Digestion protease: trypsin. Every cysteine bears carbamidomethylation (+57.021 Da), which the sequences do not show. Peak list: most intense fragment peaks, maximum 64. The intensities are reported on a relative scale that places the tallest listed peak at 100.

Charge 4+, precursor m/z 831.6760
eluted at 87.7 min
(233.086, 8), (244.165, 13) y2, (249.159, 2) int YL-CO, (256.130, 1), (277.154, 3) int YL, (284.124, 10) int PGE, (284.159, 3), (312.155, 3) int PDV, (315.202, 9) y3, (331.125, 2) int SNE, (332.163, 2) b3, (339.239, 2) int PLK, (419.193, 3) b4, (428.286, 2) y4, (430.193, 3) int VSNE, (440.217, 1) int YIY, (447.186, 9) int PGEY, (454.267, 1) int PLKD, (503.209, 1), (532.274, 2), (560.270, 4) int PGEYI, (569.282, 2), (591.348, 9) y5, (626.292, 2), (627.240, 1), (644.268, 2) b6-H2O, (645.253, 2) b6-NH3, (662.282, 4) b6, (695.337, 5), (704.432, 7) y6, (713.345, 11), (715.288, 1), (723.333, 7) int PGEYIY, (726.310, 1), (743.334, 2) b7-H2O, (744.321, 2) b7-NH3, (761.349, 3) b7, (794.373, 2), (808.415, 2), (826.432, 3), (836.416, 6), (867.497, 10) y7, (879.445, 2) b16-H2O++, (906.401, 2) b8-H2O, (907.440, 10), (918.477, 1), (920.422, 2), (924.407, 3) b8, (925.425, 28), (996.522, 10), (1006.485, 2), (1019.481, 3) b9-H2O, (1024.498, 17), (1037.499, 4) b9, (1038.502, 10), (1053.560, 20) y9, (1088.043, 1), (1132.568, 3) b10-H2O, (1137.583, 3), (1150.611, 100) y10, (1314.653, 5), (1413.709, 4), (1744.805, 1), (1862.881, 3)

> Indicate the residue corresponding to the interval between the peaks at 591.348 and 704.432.
Here the gap is 113.084, a match for leucine or isoleucine (L/I) with its residue mass of 113.084.

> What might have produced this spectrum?
TMVSNEVYLLPLKDDGSPDVPGEYIYIAPK
How sure: very high
Other possibilities: none

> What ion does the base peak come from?
That peak, m/z 1150.611, is y10: the last 10 residues (PGEYIYIAPK), charge 1+.

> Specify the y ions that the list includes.
y2, y3, y4, y5, y6, y7, y9 and y10.

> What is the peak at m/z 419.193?
What appears at m/z 419.193 is b4, namely the first 4 residues (TMVS), charge 1+.